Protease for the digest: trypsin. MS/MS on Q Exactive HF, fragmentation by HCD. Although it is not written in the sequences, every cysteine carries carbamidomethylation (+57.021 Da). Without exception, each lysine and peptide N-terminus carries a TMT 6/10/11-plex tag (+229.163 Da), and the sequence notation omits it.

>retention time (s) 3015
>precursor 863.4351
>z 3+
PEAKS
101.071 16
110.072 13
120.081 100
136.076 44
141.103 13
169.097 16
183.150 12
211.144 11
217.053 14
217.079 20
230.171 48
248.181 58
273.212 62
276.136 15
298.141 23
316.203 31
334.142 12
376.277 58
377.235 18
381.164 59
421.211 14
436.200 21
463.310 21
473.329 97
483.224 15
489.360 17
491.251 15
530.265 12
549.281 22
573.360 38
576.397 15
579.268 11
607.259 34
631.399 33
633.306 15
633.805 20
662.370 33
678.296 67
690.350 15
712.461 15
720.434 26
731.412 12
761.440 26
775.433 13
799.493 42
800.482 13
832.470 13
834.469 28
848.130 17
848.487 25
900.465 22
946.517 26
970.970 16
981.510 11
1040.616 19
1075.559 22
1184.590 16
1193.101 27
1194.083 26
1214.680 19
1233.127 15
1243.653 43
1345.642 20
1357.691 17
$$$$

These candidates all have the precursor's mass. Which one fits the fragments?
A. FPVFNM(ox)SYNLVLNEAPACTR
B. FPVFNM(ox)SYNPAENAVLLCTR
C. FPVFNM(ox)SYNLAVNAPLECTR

(B)
Series b and y, matched ions: 9 for A, 15 for B and 10 for C.

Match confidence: secure, 99%
Fragment assignments: 120.081 immonium F, 136.076 immonium Y, 230.171 whole tag, 298.141 internal PAE, 377.235 b1, 436.200 y3, 483.224 internal PAENA, 549.281 y4, 573.360 b3, 662.370 y5, 720.434 b4, 761.440 y6, 832.470 y7, 834.469 b5, 946.517 y8, 981.510 b6, 1075.559 y9, 1243.653 y11, 1345.642 b9, 1357.691 y12